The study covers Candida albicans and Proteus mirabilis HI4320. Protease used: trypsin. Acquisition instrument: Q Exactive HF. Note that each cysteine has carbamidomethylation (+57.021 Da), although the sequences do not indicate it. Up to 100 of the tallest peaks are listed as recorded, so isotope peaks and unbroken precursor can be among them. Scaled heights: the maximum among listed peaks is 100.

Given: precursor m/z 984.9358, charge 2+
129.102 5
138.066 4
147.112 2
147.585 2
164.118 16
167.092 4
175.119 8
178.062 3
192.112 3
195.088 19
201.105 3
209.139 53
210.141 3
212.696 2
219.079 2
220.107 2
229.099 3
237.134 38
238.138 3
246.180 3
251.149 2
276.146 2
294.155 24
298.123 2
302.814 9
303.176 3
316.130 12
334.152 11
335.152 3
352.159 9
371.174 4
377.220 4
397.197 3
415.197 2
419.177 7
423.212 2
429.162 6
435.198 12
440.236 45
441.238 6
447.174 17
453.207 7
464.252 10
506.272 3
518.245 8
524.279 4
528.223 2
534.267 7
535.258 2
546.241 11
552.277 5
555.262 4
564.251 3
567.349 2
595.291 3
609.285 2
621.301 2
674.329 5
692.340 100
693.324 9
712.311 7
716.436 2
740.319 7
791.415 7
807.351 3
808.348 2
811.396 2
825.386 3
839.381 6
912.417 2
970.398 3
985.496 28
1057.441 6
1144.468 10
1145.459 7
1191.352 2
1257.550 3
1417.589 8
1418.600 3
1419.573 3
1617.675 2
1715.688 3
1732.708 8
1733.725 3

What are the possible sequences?
HVDTVCISSYDHDHQR [99%]

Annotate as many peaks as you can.
mz,ion
175.119,y_1
209.139,a_2
210.141,a_2 M+1
237.134,b_2
238.138,b_2 M+1
303.176,y_2
334.152,b_3-H2O
335.152,b_3-H2O M+1
352.159,b_3
423.212,y_3-NH3
435.198,b_4-H2O
440.236,y_3
441.238,y_3 M+1
453.207,b_4
524.279,a_5
534.267,b_5-H2O
552.277,b_5
555.262,y_4
712.311,b_6
807.351,y_6
808.348,y_6 M+1
825.386,b_7
912.417,b_8
970.398,y_7
1057.441,y_8
1144.468,y_9
1257.550,y_10
1417.589,y_11
1418.600,y_11 M+1
1617.675,y_13
1715.688,y_14-NH3
1732.708,y_14
1733.725,y_14 M+1